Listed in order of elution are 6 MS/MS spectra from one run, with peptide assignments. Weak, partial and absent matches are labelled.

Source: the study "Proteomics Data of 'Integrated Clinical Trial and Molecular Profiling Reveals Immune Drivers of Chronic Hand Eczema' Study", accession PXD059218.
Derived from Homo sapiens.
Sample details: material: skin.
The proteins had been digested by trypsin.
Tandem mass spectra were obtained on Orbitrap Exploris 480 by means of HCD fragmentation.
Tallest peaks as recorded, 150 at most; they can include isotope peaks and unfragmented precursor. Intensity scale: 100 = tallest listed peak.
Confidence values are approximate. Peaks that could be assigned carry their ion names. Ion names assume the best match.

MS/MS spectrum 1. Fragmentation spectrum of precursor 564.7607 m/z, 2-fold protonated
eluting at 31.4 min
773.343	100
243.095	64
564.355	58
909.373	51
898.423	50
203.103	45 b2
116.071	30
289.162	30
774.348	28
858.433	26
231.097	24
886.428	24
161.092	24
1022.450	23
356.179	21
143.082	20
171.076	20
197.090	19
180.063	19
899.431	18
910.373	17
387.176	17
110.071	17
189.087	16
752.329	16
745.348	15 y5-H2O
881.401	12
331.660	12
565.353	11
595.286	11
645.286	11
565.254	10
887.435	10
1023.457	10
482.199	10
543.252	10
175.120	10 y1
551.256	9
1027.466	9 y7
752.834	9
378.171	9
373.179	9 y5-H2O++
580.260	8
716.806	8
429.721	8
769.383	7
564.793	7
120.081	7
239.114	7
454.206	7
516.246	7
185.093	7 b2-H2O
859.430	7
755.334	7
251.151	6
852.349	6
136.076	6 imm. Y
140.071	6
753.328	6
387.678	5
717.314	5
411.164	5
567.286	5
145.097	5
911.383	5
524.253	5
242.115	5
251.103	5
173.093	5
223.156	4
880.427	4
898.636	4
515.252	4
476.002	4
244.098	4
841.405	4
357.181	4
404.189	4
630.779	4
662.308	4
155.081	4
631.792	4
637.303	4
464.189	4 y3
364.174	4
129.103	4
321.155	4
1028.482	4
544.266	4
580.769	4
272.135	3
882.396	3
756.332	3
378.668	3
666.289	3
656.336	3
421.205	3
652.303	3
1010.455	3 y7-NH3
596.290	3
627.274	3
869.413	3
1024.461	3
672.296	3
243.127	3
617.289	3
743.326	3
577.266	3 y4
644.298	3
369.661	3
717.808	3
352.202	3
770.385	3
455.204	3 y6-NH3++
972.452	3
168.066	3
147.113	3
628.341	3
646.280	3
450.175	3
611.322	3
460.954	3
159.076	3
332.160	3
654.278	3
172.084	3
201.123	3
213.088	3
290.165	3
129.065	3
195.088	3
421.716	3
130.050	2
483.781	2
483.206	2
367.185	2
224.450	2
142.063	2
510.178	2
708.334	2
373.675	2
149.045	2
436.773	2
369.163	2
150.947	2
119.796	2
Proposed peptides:
1. TTYWIC(+57.02)ER, probable
Formula: C50H73N13O15S | Mass error: -0.1 ppm | Matched intensity: 8% | Cleavages seen: 5 of 7 | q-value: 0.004

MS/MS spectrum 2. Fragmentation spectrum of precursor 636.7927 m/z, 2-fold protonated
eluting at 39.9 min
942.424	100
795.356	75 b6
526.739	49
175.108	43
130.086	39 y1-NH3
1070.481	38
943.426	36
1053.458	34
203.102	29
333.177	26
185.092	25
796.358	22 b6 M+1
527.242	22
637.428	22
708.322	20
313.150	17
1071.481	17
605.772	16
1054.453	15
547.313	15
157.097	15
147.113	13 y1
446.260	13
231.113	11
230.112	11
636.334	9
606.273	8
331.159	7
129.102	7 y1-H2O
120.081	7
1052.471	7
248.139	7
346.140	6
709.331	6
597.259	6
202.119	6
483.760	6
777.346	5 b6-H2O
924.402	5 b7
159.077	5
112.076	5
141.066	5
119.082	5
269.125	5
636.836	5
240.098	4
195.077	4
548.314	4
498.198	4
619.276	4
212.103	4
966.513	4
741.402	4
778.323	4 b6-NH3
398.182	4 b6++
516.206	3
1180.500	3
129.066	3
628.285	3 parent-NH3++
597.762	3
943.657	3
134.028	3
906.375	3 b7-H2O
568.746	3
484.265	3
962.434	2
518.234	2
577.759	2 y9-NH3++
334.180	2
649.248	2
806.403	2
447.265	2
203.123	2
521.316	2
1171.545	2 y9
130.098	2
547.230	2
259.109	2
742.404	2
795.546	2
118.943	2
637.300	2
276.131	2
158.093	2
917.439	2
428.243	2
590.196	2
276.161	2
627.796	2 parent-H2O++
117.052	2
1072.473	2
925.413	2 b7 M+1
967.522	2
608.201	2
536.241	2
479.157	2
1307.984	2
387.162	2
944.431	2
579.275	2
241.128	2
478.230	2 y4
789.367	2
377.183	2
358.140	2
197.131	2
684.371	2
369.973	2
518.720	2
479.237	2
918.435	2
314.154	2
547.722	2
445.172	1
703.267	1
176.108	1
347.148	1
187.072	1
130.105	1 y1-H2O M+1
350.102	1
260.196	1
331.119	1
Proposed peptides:
1. TYQQHHEAMK, likely

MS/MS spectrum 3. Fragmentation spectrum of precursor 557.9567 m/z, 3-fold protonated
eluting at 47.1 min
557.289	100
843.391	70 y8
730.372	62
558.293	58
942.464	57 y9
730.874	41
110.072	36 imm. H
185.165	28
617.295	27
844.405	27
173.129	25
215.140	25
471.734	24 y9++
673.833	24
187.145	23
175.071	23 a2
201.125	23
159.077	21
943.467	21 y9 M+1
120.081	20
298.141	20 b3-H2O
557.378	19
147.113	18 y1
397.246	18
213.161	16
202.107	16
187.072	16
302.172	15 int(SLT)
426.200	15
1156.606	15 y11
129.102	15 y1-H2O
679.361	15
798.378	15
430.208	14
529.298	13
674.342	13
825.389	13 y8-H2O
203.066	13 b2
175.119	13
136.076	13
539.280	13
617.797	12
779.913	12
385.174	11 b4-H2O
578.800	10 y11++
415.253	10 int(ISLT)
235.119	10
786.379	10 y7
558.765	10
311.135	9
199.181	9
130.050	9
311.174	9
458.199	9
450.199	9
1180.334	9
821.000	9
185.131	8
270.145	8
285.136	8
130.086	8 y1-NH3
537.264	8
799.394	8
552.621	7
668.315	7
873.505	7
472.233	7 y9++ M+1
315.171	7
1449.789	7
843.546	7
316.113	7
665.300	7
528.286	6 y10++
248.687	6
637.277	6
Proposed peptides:
1. DSISLTIVGTQGESHK, probable
Formula: C70H118N20O27 | Mass error: +0.4 ppm | Matched intensity: 30% | Cleavages seen: 7 of 15 | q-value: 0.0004

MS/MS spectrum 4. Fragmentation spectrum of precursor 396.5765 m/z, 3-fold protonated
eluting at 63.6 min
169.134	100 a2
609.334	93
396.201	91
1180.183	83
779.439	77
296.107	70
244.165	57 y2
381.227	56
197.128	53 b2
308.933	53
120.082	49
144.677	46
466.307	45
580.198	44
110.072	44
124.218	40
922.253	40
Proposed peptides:
1. VPEKKAPPPPK, possible

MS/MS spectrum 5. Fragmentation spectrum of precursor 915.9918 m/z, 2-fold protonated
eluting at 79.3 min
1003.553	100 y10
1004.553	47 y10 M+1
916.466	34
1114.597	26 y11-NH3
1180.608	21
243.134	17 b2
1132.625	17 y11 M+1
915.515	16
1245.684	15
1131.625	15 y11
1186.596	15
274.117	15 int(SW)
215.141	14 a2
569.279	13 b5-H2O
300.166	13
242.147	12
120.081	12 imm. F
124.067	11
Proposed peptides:
1. LEASWLQPGTALAQAFK, possible

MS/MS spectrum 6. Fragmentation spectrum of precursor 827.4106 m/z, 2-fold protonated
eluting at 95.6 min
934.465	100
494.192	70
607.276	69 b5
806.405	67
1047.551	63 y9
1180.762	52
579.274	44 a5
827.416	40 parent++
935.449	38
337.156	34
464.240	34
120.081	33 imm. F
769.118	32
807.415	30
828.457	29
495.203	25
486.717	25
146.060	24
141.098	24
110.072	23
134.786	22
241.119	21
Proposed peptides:
1. KDFESSMNVVQEIK, possible